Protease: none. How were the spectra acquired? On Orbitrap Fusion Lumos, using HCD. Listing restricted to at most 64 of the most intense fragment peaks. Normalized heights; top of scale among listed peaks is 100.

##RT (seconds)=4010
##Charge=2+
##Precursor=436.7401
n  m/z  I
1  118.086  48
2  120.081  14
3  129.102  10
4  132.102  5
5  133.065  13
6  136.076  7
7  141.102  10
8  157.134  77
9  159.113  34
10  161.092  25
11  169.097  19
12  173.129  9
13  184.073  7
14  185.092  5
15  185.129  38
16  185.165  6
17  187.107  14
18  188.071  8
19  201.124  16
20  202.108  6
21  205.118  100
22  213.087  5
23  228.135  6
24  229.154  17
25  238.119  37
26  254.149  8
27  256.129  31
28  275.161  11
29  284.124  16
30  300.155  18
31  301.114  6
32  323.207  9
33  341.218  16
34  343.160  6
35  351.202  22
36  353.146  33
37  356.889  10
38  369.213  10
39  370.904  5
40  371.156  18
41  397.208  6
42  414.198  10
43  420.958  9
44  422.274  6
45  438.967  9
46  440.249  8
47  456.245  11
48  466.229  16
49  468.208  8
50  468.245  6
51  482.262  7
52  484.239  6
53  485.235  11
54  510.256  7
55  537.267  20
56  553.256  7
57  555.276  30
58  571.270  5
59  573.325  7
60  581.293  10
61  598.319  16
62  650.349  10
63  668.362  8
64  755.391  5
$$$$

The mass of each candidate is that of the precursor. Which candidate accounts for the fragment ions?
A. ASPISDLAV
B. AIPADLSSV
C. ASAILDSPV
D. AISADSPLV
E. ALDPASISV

It's E: ALDPASISV.

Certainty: 99%
Peak labels: 118.086: y1, 157.134: a2, 185.129: b2, 187.107: y2-H2O, 205.118: y2, 238.119: internal PAS-H2O, 256.129: internal PAS, 284.124: internal DPA, 300.155: b3, 369.213: a4, 371.156: internal DPAS, 397.208: b4, 440.249: a5, 456.245: internal PASIS, 468.245: b5, 537.267: b6-H2O, 555.276: b6, 573.325: y6, 650.349: b7-H2O, 668.362: b7, 755.391: b8